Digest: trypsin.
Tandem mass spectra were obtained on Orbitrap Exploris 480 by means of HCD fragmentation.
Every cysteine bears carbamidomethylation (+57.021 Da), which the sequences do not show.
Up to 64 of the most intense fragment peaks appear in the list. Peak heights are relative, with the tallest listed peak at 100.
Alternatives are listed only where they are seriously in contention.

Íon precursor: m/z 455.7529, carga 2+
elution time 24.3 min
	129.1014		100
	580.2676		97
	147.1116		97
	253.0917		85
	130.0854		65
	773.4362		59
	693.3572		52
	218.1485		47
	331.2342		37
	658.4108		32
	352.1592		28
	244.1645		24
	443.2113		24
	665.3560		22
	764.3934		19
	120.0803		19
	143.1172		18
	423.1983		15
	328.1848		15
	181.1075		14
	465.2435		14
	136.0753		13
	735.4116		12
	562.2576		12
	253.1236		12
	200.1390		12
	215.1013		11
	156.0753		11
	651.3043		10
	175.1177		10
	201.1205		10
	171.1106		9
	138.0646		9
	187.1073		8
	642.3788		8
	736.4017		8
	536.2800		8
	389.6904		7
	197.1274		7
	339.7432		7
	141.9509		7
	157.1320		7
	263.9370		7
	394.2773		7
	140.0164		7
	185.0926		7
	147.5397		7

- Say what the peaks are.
  y1 +K 147.1116 | y2 +A 218.1485 | y3 +L 331.2342 | y6 +VLD 658.4108 | y7 +D 773.4362 | b2 +HD 253.0917 | b3 +V 352.1592 | b4 +L 465.2435 | b5 +D 580.2676 | b6 +L 693.3572 | b7 +A 764.3934 | y1-H2O 129.1014 | y1-NH3 130.0854 | y2-H2O 200.1390 | y2-NH3 201.1205 | b5-H2O 562.2576 | a6 665.3560 | int. DV-CO 187.1073 | int. DV 215.1013 | int. DVL 328.1848 | int. DVLD 443.2113

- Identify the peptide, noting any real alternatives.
  HDVLDLAK
Est. probability: 0.99
Also possible: none in contention